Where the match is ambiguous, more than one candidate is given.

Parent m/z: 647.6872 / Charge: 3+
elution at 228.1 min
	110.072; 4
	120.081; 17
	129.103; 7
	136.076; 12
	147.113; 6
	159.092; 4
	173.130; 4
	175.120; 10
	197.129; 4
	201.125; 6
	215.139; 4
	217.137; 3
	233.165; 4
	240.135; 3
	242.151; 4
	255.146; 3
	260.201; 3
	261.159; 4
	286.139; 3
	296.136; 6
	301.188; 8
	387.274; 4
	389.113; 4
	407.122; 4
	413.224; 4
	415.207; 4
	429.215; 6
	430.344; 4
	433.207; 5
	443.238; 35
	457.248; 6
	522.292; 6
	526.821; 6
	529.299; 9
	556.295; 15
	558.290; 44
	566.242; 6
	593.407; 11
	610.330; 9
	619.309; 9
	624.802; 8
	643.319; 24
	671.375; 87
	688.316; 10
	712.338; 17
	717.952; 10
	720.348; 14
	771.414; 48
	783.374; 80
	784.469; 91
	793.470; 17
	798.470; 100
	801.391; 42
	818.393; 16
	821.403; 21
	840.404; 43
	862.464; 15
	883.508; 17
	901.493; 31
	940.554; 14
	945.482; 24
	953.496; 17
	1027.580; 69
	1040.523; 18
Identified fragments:
147.113	y1 +K
301.188	y3 +GP
558.290	y6 +DAA
671.375	y7 +L
940.554	y10 +GVL
1027.580	y11 +S
296.136	b3 +SAH
556.295	b5 +FI
643.319	b6 +S
801.391	b8 +SA
129.103	y1-H2O
712.338	b7-H2O
783.374	b8-H2O
1040.523	b11-H2O
173.130	IS-CO internal
201.125	IS internal
233.165	FI-CO internal
261.159	FI internal
110.072	Imm-H
120.081	Imm-F
Best match: SAHFISSAISGVLLDAAGPK [99%]
Formula: C87H141N23O27
Calculated monoisotopic mass: 1940.0367 Da
Precursor mass error: +1.6 ppm
Explained intensity: 42%
Bond coverage: 10 of 19
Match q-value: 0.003
Measured neutral mass: 1940.040 Da
Residues the ladder does not order: S1-H3, F4-I5, S7-A8, G11-L13, D15-A17, G18-P19

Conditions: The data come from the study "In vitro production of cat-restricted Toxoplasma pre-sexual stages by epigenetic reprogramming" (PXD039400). Species listed for the study: Homo sapiens and Toxoplasma gondii RH. The sample: strain: RH AP2XII-1 mAID / AP2XI-2 mAID; material: infected human foreskin fibroblast cells; genotype: AP2XII-1 and AP2XI-2 conditional double knockdown (auxin-inducible degron); treatment: indole-3-acetic acid (AP2 depletion); time: 48 h; medium: DMEM with 10% fetal bovine serum. Cleaved with trypsin. What were the spectra measured on? Q Exactive HF.